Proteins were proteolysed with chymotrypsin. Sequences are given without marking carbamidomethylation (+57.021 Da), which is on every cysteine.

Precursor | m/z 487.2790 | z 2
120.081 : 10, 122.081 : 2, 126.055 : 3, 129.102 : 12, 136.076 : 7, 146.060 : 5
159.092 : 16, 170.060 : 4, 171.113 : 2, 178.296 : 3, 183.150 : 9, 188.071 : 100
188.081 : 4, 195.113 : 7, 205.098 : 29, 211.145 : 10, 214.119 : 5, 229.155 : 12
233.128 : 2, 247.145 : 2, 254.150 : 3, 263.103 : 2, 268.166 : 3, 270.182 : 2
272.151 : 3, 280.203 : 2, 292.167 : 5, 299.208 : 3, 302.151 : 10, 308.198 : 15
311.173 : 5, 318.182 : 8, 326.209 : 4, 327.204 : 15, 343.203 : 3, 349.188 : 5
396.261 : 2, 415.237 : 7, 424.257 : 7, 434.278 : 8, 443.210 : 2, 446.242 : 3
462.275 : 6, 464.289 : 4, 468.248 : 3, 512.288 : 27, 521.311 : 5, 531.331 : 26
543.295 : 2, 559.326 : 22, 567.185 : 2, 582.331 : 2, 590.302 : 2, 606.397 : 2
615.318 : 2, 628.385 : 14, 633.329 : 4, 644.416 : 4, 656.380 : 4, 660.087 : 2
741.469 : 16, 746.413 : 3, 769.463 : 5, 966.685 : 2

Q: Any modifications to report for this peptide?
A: No reportable modification.

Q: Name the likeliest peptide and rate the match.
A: YKGLPPLW
ID confidence: 0.99
Lower-ranked matches: none in contention

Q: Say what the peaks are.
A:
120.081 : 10 ?, 122.081 : 2 ?, 126.055 : 3 ?, 129.102 : 12 ?, 136.076 : 7 imm(Y), 146.060 : 5 ?
159.092 : 16 imm(W), 170.060 : 4 ?, 171.113 : 2 ?, 178.296 : 3 ?, 183.150 : 9 ?, 188.071 : 100 ?
188.081 : 4 ?, 195.113 : 7 ?, 205.098 : 29 y_1+, 211.145 : 10 ?, 214.119 : 5 ?, 229.155 : 12 ?
233.128 : 2 ?, 247.145 : 2 ?, 254.150 : 3 ?, 263.103 : 2 ?, 268.166 : 3 internal-GLP, 270.182 : 2 ?
272.151 : 3 ?, 280.203 : 2 ?, 292.167 : 5 b_2+, 299.208 : 3 internal-KGL, 302.151 : 10 ?, 308.198 : 15 internal-LPP
311.173 : 5 ?, 318.182 : 8 y_2+, 326.209 : 4 ?, 327.204 : 15 ?, 343.203 : 3 ?, 349.188 : 5 b_3+
396.261 : 2 internal-KGLP, 415.237 : 7 y_3+, 424.257 : 7 ?, 434.278 : 8 a_4+, 443.210 : 2 ?, 446.242 : 3 ?
462.275 : 6 b_4+, 464.289 : 4 ?, 468.248 : 3 ?, 512.288 : 27 y_4+, 521.311 : 5 ?, 531.331 : 26 a_5+
543.295 : 2 ?, 559.326 : 22 b_5+, 567.185 : 2 ?, 582.331 : 2 ?, 590.302 : 2 ?, 606.397 : 2 ?
615.318 : 2 ?, 628.385 : 14 a_6+, 633.329 : 4 ?, 644.416 : 4 ?, 656.380 : 4 b_6+, 660.087 : 2 ?
741.469 : 16 a_7+, 746.413 : 3 ?, 769.463 : 5 b_7+, 966.685 : 2 ?

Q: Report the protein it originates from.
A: Phosphate carrier protein, mitochondrial (F01G4.6, P40614), residues 195 to 202; the same sequence is also encoded elsewhere (other genes: 1).

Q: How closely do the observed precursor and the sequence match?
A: The deviation from the calculated m/z of 487.2789 is +0.2 ppm.

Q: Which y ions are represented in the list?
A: y1, y2, y3 and y4.

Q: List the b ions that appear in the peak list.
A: b2, b3, b4, b5, b6 and b7.